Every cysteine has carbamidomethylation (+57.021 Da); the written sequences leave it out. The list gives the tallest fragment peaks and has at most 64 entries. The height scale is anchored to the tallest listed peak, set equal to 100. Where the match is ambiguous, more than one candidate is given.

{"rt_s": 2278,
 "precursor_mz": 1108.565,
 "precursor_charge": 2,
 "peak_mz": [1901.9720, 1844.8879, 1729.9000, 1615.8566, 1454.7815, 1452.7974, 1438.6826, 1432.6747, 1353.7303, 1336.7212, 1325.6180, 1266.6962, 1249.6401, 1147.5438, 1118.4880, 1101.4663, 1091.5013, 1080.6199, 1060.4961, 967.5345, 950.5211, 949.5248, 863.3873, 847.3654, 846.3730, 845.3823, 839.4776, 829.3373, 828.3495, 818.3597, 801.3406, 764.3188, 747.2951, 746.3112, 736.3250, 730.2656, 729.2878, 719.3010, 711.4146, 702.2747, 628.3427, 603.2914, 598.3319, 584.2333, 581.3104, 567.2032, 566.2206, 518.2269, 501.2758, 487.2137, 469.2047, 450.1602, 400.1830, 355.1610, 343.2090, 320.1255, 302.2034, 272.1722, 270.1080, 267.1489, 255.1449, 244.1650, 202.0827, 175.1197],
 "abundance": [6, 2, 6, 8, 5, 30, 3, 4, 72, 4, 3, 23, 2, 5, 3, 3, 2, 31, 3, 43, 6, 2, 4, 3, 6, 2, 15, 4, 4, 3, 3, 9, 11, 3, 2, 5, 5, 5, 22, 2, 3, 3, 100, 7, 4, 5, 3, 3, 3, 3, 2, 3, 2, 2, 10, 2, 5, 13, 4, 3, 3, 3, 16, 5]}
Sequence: SNIGDNYVSWIQQLPGTAPR
Reliability: 99%
Mods: none; Chemical formula: C98H150N28O31; Monoisotopic mass: 2215.1022 Da; Explained intensity: 82%; Cleavages seen: 16 of 19; Protein match: Ig-like domain-containing protein (A0A452TR36); Position in protein: 27-46; Precursor neutral mass: 2215.115 Da; Residues whose order the peaks leave open: S1-N2, G4-D5, G16-T17
Peak identities: 175.1197: y1; 272.1722: y2; 343.2090: y3; 501.2758: y5; 598.3319: y6; 711.4146: y7; 839.4776: y8; 967.5345: y9; 1080.6199: y10; 1266.6962: y11; 1353.7303: y12; 1452.7974: y13; 1615.8566: y14; 1729.9000: y15; 1901.9720: y17; 202.0827: b2; 487.2137: b5; 764.3188: b7; 863.3873: b8; 255.1449: y2-NH3; 581.3104: y6-NH3; 949.5248: y9-H2O; 1336.7212: y12-NH3; 355.1610: b4-NH3; 469.2047: b5-H2O; 584.2333: b6-NH3; 746.3112: b7-H2O; 747.2951: b7-NH3; 845.3823: b8-H2O; 846.3730: b8-NH3; 1118.4880: b10-H2O; 736.3250: a7; 400.1830: int NIGD; 450.1602: int GDNY

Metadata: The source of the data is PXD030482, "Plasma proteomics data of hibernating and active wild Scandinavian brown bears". Origin (species): Ursus arctos arctos. Sample conditions: material: blood plasma (EDTA); extract: 50K MWCO filter permeate. Peptides were generated by digestion with trypsin. Measured on Q Exactive HF (HCD).